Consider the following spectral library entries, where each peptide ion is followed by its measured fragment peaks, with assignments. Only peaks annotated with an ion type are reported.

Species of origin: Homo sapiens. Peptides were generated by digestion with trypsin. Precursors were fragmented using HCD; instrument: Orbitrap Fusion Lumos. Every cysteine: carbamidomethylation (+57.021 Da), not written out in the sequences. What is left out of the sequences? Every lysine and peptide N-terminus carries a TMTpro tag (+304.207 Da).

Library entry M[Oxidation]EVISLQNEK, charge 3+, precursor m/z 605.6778
173.1283 21 int. IS-CO
183.1126 12 int. IS-H2O
201.1231 14 int. IS
242.1497 9 int. LQ
305.2142 18 tag ion
402.7302 15 y4-H2O++
451.3199 86 y1
452.2495 19 b1
562.3515 12 y2-H2O
580.3622 44 y2
581.2922 79 b2
616.3620 18 b3-CH4SO
652.3655 9 a3
677.3788 13 y3-NH3
680.3602 100 b3
694.4049 63 y3
729.4462 17 b4-CH4SO
793.4445 48 b4
805.4368 33 y4-NH3
816.4780 14 b5-CH4SO
822.4634 27 y4
862.4651 45 b5-H2O
880.4754 40 b5
975.5482 10 b6-H2O
Reliability: very strong